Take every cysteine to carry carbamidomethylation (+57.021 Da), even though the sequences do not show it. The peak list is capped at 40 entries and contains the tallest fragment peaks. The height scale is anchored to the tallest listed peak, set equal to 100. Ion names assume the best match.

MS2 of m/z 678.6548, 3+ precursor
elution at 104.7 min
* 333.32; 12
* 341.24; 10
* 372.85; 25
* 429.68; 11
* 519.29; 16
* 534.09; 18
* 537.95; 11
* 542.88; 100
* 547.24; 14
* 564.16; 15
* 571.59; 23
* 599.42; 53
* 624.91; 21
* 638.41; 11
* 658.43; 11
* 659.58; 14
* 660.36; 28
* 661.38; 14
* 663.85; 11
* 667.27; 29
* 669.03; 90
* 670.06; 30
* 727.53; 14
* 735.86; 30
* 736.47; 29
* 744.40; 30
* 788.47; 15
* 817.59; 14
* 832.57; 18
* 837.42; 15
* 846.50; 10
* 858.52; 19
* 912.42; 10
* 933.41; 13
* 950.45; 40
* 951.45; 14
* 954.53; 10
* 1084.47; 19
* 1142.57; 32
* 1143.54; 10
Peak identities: 333.32 is y3 +GTR | 519.29 is y4 +W | 744.40 is y6 +PQ | 372.85 is y6^2 | 858.52 is y7 +N | 1084.47 is y9 +PE | 542.88 is y9^2 | 599.42 is y10^2 +L | 735.86 is y12^2 +LC | 817.59 is y13^2 +Y | 564.16 is b6 | 837.42 is b8 +LC | 950.45 is b9 +L | 547.24 is b6-17 | 660.36 is b7-17 | 933.41 is b9-17 | 661.38 is b7-17 13C | 951.45 is b9 13C
Candidate: GAASNYLCLPENPQWGTR (fairly high, 90%)
PTMs: only the fixed ones; Monoisotopic mass: 2032.9425 Da; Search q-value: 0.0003

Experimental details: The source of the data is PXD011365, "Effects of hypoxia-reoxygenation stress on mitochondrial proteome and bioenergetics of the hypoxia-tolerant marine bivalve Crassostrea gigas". The sample was sourced from Magallana gigas. Sample conditions: material: gill mitochondria; extract: phosphoprotein-enriched mitochondrial proteins. Peptides were produced with trypsin as the protease. Precursor fragmentation: CID. Expect fragment mass errors of up to 0.5 m/z.